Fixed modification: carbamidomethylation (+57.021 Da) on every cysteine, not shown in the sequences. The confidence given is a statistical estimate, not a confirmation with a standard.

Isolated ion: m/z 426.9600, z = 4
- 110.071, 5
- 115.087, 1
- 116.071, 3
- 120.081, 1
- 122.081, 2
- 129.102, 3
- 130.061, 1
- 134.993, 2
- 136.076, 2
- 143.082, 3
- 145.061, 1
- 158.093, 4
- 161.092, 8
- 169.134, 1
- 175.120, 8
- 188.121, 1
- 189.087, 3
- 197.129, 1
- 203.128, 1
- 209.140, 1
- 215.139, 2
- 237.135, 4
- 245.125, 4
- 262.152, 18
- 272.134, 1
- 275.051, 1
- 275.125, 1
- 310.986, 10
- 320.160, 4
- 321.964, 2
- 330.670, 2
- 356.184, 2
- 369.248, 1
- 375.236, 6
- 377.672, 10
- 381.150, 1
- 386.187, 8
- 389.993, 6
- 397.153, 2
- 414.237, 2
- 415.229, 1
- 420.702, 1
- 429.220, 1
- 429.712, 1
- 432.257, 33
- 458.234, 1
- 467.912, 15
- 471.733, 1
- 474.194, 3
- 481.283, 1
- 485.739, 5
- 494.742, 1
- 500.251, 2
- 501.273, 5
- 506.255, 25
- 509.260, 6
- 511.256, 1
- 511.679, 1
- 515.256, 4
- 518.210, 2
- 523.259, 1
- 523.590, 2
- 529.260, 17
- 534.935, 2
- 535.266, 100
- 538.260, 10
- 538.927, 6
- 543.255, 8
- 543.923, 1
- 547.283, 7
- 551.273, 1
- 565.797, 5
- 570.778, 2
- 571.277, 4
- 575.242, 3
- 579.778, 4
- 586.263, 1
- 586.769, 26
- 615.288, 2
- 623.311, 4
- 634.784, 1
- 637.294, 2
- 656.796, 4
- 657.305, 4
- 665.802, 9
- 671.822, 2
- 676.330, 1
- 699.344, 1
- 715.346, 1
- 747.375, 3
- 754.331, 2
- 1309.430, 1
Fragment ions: 175.120 (y1 +R), 262.152 (y2 +S), 375.236 (y3 +L), 188.121 (y3^2), 432.257 (y4 +G), 547.283 (y5 +N(+0.98)), 676.330 (y6 +E), 509.260 (y9^2 +NRA), 565.797 (y10^2 +L), 623.311 (y11^2 +D), 467.912 (y12^3 +R), 506.255 (y13^3 +D), 535.266 (y14^3 +S), 189.087 (b2 +TS), 575.242 (b5 +DRD), 320.160 (b8^3 +LNR), 515.256 (b9^2 +A), 579.778 (b10^2 +E), 637.294 (b11^2 +N(+0.98)), 665.802 (b12^2 +G), 158.093 (y1-17), 245.125 (y2-17), 415.229 (y4-17), 500.251 (y9-18^2), 570.778 (b10-18^2), 656.796 (b12-18^2), 161.092 (a2), 272.134 (DR internal), 474.194 (SDRD internal)
Call: TSDRDLNRAEN(+0.98)GLSR - 90%
PTMs: deamidation on N11 | Formula: C66H113N25O28 | Monoisotopic mass: 1703.8187 Da | Precursor error: -4.6 ppm | Matched intensity: 59% | Bonds covered: 13 of 14 | From protein: Cyclic nucleotide-gated channel alpha-3 (CNGA3, Q16281) | Location: 20-34 | Taxon: Homo sapiens | Observed mass: 1703.811 Da | Stretches of unproven order: N7-R8

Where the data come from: The specimen is from Homo sapiens. The proteins underwent trypsin digestion. Ions fragmented via HCD.